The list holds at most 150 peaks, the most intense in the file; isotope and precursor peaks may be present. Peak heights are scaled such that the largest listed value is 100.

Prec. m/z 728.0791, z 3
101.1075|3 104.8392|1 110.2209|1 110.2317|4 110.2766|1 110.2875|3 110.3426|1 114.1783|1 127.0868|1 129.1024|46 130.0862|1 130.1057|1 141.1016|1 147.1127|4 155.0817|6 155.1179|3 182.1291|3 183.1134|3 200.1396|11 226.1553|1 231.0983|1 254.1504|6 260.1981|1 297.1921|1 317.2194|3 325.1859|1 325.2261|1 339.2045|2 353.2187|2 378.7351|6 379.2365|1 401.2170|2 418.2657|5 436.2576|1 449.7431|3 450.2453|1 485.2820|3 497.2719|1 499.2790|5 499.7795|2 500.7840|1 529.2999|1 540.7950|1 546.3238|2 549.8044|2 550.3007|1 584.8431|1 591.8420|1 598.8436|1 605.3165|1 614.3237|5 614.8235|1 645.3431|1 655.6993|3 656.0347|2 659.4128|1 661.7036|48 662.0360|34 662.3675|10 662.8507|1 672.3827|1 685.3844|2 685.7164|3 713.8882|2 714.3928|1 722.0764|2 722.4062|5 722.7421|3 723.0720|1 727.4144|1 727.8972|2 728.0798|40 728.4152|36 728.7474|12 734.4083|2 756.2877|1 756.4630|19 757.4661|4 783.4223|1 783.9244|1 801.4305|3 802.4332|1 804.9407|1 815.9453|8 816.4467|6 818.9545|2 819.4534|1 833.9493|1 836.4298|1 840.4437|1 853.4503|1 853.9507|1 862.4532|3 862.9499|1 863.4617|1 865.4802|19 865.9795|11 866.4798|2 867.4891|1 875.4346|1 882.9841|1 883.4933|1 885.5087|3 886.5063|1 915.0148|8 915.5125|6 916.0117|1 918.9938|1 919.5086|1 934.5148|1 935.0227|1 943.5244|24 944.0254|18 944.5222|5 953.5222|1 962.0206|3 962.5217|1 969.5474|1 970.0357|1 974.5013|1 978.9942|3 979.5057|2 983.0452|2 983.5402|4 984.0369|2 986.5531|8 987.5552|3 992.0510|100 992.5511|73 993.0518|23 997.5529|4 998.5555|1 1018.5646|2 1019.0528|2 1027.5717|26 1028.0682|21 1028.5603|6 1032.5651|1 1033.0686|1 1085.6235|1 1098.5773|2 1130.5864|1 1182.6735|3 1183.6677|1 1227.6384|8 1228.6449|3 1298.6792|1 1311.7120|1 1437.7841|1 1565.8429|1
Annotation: 147.1127 -> y1 | 260.1981 -> y2 | 317.2194 -> y3 | 418.2657 -> y4 | 546.3238 -> y5 | 659.4128 -> y6 | 756.4630 -> y7 | 378.7351 -> y7(2+) | 885.5087 -> y8 | 986.5531 -> y9 | 1085.6235 -> y10 | 1182.6735 -> y11 | 591.8420 -> y11(2+) | 1311.7120 -> y12 | 734.4083 -> y13(2+) | 815.9453 -> y14(2+) | 865.4802 -> y15(2+) | 915.0148 -> y16(2+) | 943.5244 -> y17(2+) | 992.0510 -> y18(2+) | 661.7036 -> y18(3+) | 1027.5717 -> y19(2+) | 685.3844 -> y19(3+) | 200.1396 -> b2 | 297.1921 -> b3 | 436.2576 -> b8(2+) | 598.8436 -> b11(2+) | 713.8882 -> b13(2+) | 818.9545 -> b15(2+) | 882.9841 -> b16(2+) | 962.0206 -> b18(2+) | 1018.5646 -> b19(2+) | 129.1024 -> y1-H2O | 130.0862 -> y1-NH3 | 529.2999 -> y5-NH3 | 934.5148 -> y17-H2O(2+) | 983.0452 -> y18-H2O(2+) | 1019.0528 -> y19-NH3(2+) | 182.1291 -> b2-H2O | 183.1134 -> b2-NH3 | 983.5402 -> b9-NH3 | 540.7950 -> b10-NH3(2+) | 101.1075 -> a1 | 722.0764 -> prec-H2O(3+) | 722.4062 -> prec-NH3(3+) | 728.0798 -> prec(3+) | 127.0868 -> internal PG-CO | 155.0817 -> internal PG | 231.0983 -> internal TE | 254.1504 -> internal PGV | 325.1859 -> internal APGV | 339.2045 -> internal PLQ | 353.2187 -> internal PGVV | 497.2719 -> internal PLQTG | 672.3827 -> internal PGVVYR | 130.1057 -> y1-H2O+i | 379.2365 -> y7(2+)+i | 662.0360 -> y18(3+)+i | 662.3675 -> y18(3+)+2i | 685.7164 -> y19(3+)+i | 714.3928 -> b13(2+)+i | 722.7421 -> prec-NH3(3+)+i | 723.0720 -> prec-NH3(3+)+2i | 728.4152 -> prec(3+)+i | 728.7474 -> prec(3+)+2i | 757.4661 -> y7+i | 816.4467 -> y14(2+)+i | 819.4534 -> b15(2+)+i | 865.9795 -> y15(2+)+i | 866.4798 -> y15(2+)+2i | 883.4933 -> b16(2+)+i | 886.5063 -> y8+i | 915.5125 -> y16(2+)+i | 916.0117 -> y16(2+)+2i | 935.0227 -> y17-H2O(2+)+i | 944.0254 -> y17(2+)+i | 944.5222 -> y17(2+)+2i | 962.5217 -> b18(2+)+i | 987.5552 -> y9+i | 992.5511 -> y18(2+)+i | 993.0518 -> y18(2+)+2i | 1028.0682 -> y19(2+)+i | 1183.6677 -> y11+i
Call: KAPGVVYREPVTEPLQTGIK, probability 0.99
PTMs: none
Calculated monoisotopic mass: 2181.2158 Da
Precursor error: -0.1 ppm
Share of listed intensity explained: 86%
Cleavages seen: 19 of 19
Taxon: Cellulophaga lytica
Precursor neutral mass: 2181.215 Da

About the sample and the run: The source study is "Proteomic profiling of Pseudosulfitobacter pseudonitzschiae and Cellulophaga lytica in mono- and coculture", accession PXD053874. The study's record names Cellulophaga lytica and Pseudosulfitobacter pseudonitzschiae. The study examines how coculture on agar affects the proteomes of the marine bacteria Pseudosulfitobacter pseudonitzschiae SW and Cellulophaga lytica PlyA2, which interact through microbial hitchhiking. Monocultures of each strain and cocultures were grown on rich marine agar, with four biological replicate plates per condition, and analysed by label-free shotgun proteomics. Experimental condition: material: cells from agar colonies; medium: RMAR agar (1.2% agar). The peptides result from digestion with trypsin. Run on Orbitrap Exploris 480, fragmented with HCD.